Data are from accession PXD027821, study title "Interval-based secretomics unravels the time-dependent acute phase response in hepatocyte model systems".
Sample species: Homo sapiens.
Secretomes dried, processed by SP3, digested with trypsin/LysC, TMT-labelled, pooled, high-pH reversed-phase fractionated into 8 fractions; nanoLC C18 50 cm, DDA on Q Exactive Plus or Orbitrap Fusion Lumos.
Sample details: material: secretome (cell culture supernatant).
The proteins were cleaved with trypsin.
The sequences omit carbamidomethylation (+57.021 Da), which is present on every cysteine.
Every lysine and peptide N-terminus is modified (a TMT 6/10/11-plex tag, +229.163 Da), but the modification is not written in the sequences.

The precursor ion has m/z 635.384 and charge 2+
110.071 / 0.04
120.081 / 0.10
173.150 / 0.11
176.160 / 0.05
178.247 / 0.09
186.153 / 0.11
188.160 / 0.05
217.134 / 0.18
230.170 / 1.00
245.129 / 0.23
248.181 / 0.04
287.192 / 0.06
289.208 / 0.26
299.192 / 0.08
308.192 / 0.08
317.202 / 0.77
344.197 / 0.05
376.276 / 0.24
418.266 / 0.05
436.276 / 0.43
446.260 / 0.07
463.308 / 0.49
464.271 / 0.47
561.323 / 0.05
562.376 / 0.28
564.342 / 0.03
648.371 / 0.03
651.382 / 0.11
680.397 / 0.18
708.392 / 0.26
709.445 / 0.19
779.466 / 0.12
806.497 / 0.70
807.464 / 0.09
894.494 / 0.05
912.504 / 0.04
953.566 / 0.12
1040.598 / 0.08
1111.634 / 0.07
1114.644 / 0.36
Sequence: SFPFVSK (0.99)
Mods: only the fixed ones | Molecular formula: C56[13C]8H98N10[15N]2O14 | Cleavages seen: 6 of 6 | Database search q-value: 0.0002 | Precursor neutral mass: 1268.753 Da
Peak assignments: 230.170 (cleaved tag) | 317.202 (b1) | 806.497 (y5) | 463.308 (y2) | 464.271 (b2) | 436.276 (a2) | 562.376 (y3) | 708.392 (b4) | 289.208 (a1) | 376.276 (y1) | 245.129 (int(FP)) | 709.445 (y4) | 217.134 (int(FP-CO)) | 680.397 (a4) | 953.566 (y6) | 779.466 (a5) | 120.081 (immonium F) | 807.464 (b5) | 446.260 (b2-H2O) | 344.197 (int(PFV)) | 561.323 (b3) | 894.494 (b6)